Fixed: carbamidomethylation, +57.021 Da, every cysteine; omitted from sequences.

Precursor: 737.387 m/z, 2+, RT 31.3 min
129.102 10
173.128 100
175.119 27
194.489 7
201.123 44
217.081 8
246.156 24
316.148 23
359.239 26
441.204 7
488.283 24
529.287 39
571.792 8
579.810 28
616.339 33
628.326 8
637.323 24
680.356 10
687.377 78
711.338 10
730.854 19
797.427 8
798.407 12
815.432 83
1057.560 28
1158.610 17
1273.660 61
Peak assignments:
175.119 y1+
246.156 y2+
359.239 y3+
488.283 y4+
616.339 y5+
687.377 y6+
815.432 y7+
1057.560 y8+
529.287 y8++
1158.610 y9+
579.810 y9++
1273.660 y10+
637.323 y10++
201.123 b2+
316.148 b3+
797.427 y7-H2O+
798.407 y7-NH3+
628.326 y10-H2O++
173.128 a2+
217.081 internal DT
Peptide matches:
1. TVDTK(+114.04)QAQELAR, firm, 99%
Modifications: a diglycine remnant of ubiquitin on K5 | Bonds covered: 10 of 11 | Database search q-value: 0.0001 | From protein: GTPase KRas (Kras, P32883) | Organism: Mus musculus

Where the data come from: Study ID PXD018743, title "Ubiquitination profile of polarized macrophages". Sampled organism(s): Mus musculus. Conditions of this sample: material: macrophages; treatment: lipopolysaccharide; extract: K-ε-GG ubiquitin remnant peptide enrichment. The sample was digested using trypsin. MS2 spectra: HCD, acquired on Q Exactive.